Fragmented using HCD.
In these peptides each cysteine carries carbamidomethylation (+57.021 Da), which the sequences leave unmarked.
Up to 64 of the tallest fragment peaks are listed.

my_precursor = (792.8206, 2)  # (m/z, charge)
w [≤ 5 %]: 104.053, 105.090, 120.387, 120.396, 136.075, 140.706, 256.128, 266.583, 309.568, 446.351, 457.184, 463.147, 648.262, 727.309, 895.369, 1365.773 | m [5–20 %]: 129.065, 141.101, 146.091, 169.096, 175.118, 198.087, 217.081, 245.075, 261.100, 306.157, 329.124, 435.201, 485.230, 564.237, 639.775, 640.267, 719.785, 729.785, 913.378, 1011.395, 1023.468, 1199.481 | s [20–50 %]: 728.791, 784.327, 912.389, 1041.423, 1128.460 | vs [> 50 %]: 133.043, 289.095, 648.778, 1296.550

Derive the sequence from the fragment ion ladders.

The precursor appears at m/z 792.8206 with charge 2+; its neutral mass is 1583.627 Da.

y series from the C-terminal end, starting value H2O + H+ (19.018):
y1 175.118: +156.100 = R
y2 306.157: +131.039 = M
y3 435.201: +129.044 = E
y4 564.237: +129.036 = E
y5 727.309: +163.072 = Y
y6 784.327: +57.018 = G
y7 912.389: +128.062 = Q
y8 1041.423: +129.034 = E
y9 1128.460: +87.037 = S
y10 1199.481: +71.021 = A
y11 1296.550: +97.069 = P
Last y ion to whole peptide (MH+): 288.08 = a mass that would fit C(+57.02) + Q

Stepping through the b ions from the N-terminus, beginning from a proton (1.007):
b ion 129.065: +128.058 = a mass that would fit Q, or A + G
b ion 289.095: +160.030 = C(+57.02)
b ion 457.184: +168.089 = a mass that would fit A + P

These singly charged ions give only part of the sequence: <128.058>CPASEQGYEEMR.

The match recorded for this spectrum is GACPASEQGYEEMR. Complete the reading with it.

128.058 Da is GA, whose residues add up to 128.059.
Its calculated mass is 1583.634 Da, and the precursor gives 1583.627.

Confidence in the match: 99%
Annotated peaks:
- 104.05: Imm-M
- 129.07: b2
- 133.04: Imm-C(cam)
- 136.08: Imm-Y
- 141.10: internal PA-CO
- 169.10: internal PA
- 175.12: y1
- 217.08: internal SE
- 256.13: internal PAS
- 261.10: a3
- 289.10: b3
- 306.16: y2
- 329.12: internal ACP
- 435.20: y3
- 457.18: b5
- 564.24: y4
- 639.78: y11-H2O 2+
- 640.27: y11-NH3 2+
- 648.78: y11 2+
- 719.79: y12-H2O 2+
- 727.31: y5
- 728.79: y12 2+
- 784.33: y6
- 895.37: y7-NH3
- 912.39: y7
- 1041.42: y8
- 1128.46: y9
- 1199.48: y10
- 1296.55: y11